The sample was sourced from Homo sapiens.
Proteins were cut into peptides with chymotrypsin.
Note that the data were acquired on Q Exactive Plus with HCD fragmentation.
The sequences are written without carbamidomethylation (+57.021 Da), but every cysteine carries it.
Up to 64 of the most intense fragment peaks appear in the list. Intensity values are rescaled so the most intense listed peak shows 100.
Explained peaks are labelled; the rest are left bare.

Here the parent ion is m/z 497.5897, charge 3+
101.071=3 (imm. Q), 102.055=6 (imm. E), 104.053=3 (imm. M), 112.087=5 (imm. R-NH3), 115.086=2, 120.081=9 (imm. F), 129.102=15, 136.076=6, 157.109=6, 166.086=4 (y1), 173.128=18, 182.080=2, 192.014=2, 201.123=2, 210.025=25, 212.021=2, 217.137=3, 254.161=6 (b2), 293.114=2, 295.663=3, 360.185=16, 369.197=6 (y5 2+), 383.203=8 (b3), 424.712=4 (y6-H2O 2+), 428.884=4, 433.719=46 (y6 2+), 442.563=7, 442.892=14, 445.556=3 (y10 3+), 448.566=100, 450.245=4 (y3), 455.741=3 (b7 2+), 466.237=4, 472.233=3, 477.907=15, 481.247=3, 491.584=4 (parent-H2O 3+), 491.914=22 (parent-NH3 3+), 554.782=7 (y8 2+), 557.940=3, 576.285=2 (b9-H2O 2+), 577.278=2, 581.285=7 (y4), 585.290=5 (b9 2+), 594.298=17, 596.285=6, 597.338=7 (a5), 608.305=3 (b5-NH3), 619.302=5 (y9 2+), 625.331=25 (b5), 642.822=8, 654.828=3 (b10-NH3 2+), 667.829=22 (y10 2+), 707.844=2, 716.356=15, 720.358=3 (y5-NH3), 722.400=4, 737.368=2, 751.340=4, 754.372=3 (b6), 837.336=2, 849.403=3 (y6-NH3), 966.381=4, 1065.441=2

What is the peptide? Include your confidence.
RPELEERMQRF, probability 99%